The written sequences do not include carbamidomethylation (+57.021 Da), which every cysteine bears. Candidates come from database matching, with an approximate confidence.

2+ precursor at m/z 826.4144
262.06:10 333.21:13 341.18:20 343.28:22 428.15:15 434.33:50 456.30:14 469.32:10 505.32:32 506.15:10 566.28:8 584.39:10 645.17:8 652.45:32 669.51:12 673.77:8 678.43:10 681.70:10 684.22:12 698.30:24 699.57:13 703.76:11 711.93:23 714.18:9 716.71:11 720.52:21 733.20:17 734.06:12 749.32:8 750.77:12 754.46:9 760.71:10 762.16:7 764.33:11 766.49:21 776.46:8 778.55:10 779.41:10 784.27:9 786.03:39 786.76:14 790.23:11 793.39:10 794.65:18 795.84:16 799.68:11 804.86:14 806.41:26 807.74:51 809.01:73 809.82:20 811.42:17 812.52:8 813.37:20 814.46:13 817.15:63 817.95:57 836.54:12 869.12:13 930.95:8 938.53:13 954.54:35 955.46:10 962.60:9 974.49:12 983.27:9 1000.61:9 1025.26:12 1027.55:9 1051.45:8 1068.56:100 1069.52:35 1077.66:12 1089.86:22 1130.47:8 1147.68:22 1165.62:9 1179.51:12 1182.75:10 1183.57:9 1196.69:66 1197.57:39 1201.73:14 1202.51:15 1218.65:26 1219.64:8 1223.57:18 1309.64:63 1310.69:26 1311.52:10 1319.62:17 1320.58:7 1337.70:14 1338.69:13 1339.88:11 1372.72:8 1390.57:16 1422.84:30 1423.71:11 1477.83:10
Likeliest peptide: TQLLQNMGNFATASR, probability 0.99
Modified residues: none
Chemical formula: C69H114N22O23S
Calculated monoisotopic mass: 1650.8148 Da
Precursor mass error: -0.3 ppm
Bond coverage: 11 of 14
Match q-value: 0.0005
Protein: Tyrosinase copper-binding domain-containing protein (KP509_05G098000, A0A8T2URK9)
Location: 296-310
Order taken from the database: T1-Q2, M7-G8, A13-S14
What each peak is: 1068.56 -> y10, 1196.69 -> y11, 1309.64 -> y12, 817.15 -> p-H2O++, 434.33 -> y4, 1197.57 -> y11 13C, 954.54 -> y9, 1069.52 -> y10 13C, 505.32 -> y5, 652.45 -> y6, 1422.84 -> y13, 1310.69 -> y12 13C, 1218.65 -> b11, 711.93 -> y13++, 343.28 -> b3, 1147.68 -> b10, 766.49 -> y7, 811.42 -> b7-H2O, 456.30 -> b4, 333.21 -> y3, 1423.71 -> y13 13C, 506.15 -> y5 13C, 584.39 -> b5, 955.46 -> y9 13C, 1477.83 -> b14, 1000.61 -> b9, 1219.64 -> b11 13C, 1372.72 -> b13-H2O, 1051.45 -> y10-NH3

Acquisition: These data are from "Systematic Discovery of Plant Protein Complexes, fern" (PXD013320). The sample was prepared from Ceratopteris richardii. Recorded for this sample: run type: fraction series; material: frond extract; extract: native extract, size exclusion chromatography. Proteolysis: trypsin. Mass spectrometer used: Orbitrap Fusion. MS2 resolution: low (0.5 m/z tolerance).